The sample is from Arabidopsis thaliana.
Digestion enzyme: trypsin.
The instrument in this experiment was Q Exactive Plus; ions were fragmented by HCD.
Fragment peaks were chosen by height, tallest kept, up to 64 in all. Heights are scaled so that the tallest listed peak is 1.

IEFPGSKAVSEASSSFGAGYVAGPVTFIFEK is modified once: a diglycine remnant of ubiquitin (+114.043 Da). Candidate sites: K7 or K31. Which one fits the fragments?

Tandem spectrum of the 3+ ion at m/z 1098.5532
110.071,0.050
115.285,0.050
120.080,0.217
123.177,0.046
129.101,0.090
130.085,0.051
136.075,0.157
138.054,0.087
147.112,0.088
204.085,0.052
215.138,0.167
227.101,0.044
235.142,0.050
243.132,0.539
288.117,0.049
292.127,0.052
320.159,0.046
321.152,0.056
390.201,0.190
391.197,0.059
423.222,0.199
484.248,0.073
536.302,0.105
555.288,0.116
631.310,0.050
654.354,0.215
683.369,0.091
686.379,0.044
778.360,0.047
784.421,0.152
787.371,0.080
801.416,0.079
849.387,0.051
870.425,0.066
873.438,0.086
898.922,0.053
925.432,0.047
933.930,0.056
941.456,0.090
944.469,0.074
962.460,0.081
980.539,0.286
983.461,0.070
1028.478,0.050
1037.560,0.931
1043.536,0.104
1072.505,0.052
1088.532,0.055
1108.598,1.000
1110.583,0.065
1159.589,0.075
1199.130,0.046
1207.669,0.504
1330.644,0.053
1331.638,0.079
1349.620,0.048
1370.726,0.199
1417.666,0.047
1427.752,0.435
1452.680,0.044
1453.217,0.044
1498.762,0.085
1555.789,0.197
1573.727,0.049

K7 bears the modification, and the peptide is IEFPGSK(gg)AVSEASSSFGAGYVAGPVTFIFEK. y9 at 1037.560, y10 at 1108.598 and y11 at 1207.669 can be explained by K7 but not by K31.

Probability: 99%
Ion assignments: immonium F = 120.080; y1-H2O = 129.101; y1-NH3 = 130.085; immonium Y = 136.075; y1 = 147.112; a2 = 215.138; b2 = 243.132; internal-SEA = 288.117; internal-SFG = 292.127; internal-GYV = 320.159; b3 = 390.201; internal-AGYV = 391.197; y3 = 423.222; internal-PGSK(gg) = 484.248; y4 = 536.302; internal-PGSK(gg)A = 555.288; b6 = 631.310; internal-PGSK(gg)AV = 654.354; y5 = 683.369; y6 = 784.421; b15-H2O^2 = 787.371; b7 = 873.438; b18-NH3^2 = 925.432; b18^2 = 933.930; b8 = 944.469; b19^2 = 962.460; y8 = 980.539; y9 = 1037.560; b9 = 1043.536; y10 = 1108.598; y11 = 1207.669; b12 = 1330.644; b12 M+1 = 1331.638; y12 = 1370.726; b13 = 1417.666; y13 = 1427.752; y14 = 1498.762; y15 = 1555.789; b15-H2O = 1573.727